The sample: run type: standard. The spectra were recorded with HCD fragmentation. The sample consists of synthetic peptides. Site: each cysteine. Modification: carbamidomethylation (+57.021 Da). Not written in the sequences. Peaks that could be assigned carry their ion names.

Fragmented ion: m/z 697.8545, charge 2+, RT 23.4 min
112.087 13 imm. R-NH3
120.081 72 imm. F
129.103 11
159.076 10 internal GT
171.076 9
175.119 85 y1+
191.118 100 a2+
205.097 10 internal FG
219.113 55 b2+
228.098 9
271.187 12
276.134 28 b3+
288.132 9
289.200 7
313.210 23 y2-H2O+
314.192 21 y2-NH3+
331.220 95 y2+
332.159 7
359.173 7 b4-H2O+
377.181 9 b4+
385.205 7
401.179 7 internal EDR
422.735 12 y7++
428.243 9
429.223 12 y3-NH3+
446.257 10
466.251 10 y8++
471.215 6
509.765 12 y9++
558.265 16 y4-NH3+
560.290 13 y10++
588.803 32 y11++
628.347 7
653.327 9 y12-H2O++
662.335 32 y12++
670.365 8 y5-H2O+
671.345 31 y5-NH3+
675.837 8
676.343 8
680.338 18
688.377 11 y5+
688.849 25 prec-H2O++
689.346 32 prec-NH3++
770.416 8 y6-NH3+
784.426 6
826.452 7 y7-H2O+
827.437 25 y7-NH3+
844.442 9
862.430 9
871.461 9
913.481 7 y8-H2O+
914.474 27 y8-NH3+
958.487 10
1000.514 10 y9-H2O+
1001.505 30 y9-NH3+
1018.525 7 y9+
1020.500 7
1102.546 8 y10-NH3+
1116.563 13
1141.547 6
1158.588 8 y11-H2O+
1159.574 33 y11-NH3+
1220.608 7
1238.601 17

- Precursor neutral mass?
  Multiplying (m/z − 1.00728) by 2 gives a neutral mass of 1393.694 Da.

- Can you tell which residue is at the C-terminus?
  Arginine, written R.

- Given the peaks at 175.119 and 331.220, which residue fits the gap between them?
  The gap comes to 156.101. The residue that fits is arginine (R), residue mass 156.101.

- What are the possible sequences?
  AFGTSSGVIEDRR
How sure: firm, 99%